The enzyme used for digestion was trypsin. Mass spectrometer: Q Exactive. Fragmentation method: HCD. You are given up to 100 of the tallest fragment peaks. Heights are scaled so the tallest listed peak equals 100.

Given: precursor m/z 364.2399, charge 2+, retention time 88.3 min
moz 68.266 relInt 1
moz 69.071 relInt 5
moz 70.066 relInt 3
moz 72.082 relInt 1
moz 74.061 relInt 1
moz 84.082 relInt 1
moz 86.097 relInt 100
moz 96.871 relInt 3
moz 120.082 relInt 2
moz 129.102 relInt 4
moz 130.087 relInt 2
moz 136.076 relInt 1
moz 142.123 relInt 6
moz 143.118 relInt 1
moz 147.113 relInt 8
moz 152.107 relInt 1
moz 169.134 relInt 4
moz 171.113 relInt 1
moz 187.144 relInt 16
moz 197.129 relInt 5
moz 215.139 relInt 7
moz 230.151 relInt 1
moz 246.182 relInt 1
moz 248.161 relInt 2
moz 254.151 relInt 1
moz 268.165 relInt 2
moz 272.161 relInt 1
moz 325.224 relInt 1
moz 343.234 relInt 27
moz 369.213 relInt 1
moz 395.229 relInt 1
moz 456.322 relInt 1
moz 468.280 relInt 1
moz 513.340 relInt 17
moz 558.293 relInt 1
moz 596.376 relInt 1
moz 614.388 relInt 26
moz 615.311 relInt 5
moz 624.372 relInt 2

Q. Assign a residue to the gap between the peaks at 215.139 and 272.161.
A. The observed gap, 57.022, agrees with the residue mass of glycine (G), 57.021.

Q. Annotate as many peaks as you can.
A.
147.113 → y1
246.182 → y2
343.234 → y3
456.322 → y4
513.340 → y5
614.388 → y6
215.139 → b2
272.161 → b3
129.102 → y1-H2O
130.087 → y1-NH3
325.224 → y3-H2O
596.376 → y6-H2O
197.129 → b2-H2O
254.151 → b3-H2O
187.144 → a2
143.118 → internal GL-CO
171.113 → internal GL
268.165 → internal GLP
369.213 → internal TGLP
70.066 → imm(P)
72.082 → imm(V)
74.061 → imm(T)
84.082 → imm(K-NH3)
86.097 → imm(L/I)

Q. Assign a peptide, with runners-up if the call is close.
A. ITGLPVK (firm)

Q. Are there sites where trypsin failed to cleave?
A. It has none.

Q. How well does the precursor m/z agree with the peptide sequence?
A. Calc. m/z 364.2393, error +1.7 ppm.

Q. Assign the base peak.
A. The peak at m/z 86.097 is assigned to imm(L/I), which represents the immonium ion of leucine or isoleucine.